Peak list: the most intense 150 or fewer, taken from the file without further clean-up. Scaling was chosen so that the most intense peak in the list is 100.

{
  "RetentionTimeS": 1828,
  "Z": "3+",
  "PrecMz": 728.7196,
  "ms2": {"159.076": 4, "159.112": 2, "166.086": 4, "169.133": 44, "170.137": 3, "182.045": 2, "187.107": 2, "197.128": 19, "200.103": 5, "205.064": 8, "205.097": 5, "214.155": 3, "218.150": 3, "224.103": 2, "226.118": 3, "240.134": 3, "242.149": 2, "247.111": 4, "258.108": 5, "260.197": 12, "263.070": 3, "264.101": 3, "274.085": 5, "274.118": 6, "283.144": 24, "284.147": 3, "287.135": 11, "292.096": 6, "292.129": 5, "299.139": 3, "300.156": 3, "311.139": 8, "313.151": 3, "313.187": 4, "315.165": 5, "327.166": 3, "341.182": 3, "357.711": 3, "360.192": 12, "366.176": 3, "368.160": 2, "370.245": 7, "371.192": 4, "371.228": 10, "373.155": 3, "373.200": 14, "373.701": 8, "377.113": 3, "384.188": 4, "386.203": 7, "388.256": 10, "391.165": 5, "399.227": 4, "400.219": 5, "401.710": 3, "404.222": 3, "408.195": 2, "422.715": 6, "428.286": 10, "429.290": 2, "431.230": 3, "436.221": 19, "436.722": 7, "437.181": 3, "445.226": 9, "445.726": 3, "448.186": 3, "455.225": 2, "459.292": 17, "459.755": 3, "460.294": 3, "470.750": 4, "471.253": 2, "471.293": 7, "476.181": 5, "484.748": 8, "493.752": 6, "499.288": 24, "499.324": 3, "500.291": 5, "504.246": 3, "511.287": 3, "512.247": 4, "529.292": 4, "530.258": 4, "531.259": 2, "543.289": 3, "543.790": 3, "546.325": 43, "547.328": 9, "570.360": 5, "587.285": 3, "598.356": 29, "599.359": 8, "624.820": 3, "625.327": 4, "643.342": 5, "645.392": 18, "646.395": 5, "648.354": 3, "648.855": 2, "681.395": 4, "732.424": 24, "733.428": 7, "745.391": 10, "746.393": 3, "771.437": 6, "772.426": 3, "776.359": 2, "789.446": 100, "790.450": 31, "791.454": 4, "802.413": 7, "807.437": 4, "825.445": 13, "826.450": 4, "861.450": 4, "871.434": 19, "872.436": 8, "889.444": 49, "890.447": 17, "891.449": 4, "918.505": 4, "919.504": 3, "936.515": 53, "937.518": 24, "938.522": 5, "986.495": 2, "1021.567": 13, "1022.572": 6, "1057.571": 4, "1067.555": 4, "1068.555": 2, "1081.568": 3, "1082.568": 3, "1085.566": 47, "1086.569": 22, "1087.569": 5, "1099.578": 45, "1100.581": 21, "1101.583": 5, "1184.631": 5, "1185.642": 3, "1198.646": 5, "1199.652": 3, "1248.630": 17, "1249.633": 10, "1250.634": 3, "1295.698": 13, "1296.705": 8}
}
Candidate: KADAIVM[Oxidation]GSPVYFGSVSAQLK
Conf.: confident
Mods: oxidation on M7; Error: +3.4 ppm; Bond coverage: 17 of 20; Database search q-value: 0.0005; Protein match: NADPH-dependent FMN reductase (Cthe_0870, A3DDS5); Position in protein: 77-97; Organism: Acetivibrio thermocellus; Precursor neutral mass: 2183.137 Da; Order not fixed by the main ion series: K1-D3, L20-K21
Matched peaks:
260.197 → y2
388.256 → y3
459.292 → y4
546.325 → y5
645.392 → y6
732.424 → y7
789.446 → y8
936.515 → y9
1099.578 → y10
1198.646 → y11
1295.698 → y12
648.354 → y12++
315.165 → b3
386.203 → b4
499.288 → b5
598.356 → b6
745.391 → b7
373.200 → b7++
802.413 → b8
401.710 → b8++
889.444 → b9
445.226 → b9++
986.495 → b10
493.752 → b10++
1085.566 → b11
543.289 → b11++
1248.630 → b12
624.820 → b12++
370.245 → y3-H2O
371.228 → y3-NH3
357.711 → y7-H2O++
771.437 → y8-H2O
772.426 → y8-NH3
918.505 → y9-H2O
459.755 → y9-H2O++
1081.568 → y10-H2O
681.395 → b7-CH4SO
825.445 → b9-CH4SO
871.434 → b9-H2O
436.221 → b9-H2O++
484.748 → b10-H2O++
1021.567 → b11-CH4SO
1067.555 → b11-H2O
1184.631 → b12-CH4SO
471.293 → a5
570.360 → a6
861.450 → a9
1057.571 → a11
159.076 → internal SA
159.112 → internal SV-CO
169.133 → internal PV-CO
187.107 → internal SV
197.128 → internal PV
200.103 → internal AQ
205.064 → internal M[Oxidation]G
205.097 → internal FG
214.155 → internal QL-CO
242.149 → internal QL
247.111 → internal VM[Oxidation]
258.108 → internal ADA
274.085 → internal M[Oxidation]GS-H2O
274.118 → internal FGS-H2O
283.144 → internal YF-CO
287.135 → internal SAQ
292.096 → internal M[Oxidation]GS
292.129 → internal FGS
300.156 → internal DAI
311.139 → internal YF
313.187 → internal AQL
341.182 → internal GSPV
360.192 → internal PVY
368.160 → internal YFG
371.192 → internal ADAI
391.165 → internal VM[Oxidation]GS
399.227 → internal DAIV
400.219 → internal SAQL
431.230 → internal AIVM[Oxidation]
170.137 → internal PV-CO M+1
284.147 → internal YF-CO M+1
373.701 → b7++ M+1
436.722 → b9-H2O++ M+1
445.726 → b9++ M+1
460.294 → y4 M+1
500.291 → b5 M+1
543.790 → b11++ M+1
547.328 → y5 M+1
599.359 → b6 M+1
646.395 → y6 M+1
648.855 → y12++ M+1
733.428 → y7 M+1
746.393 → b7 M+1
790.450 → y8 M+1
791.454 → y8 M+2
826.450 → b9-CH4SO M+1
872.436 → b9-H2O M+1
890.447 → b9 M+1
891.449 → b9 M+2
919.504 → y9-H2O M+1
937.518 → y9 M+1
938.522 → y9 M+2
1022.572 → b11-CH4SO M+1
1068.555 → b11-H2O M+1
1082.568 → y10-H2O M+1
1086.569 → b11 M+1
1087.569 → b11 M+2
1100.581 → y10 M+1
1101.583 → y10 M+2
1185.642 → b12-CH4SO M+1
1199.652 → y11 M+1
1249.633 → b12 M+1
1250.634 → b12 M+2
1296.705 → y12 M+1

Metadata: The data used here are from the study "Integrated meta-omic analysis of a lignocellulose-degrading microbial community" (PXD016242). Conditions of this sample: organism: SEM1b microbial consortium (Ruminiclostridium thermocellum, Coprothermobacter proteolyticus, Methanothermobacter thermautotrophicus and others); material: cells from culture; medium: spruce cellulose medium; time: 13 h. Proteins were proteolysed with trypsin. These are HCD spectra acquired on Q Exactive.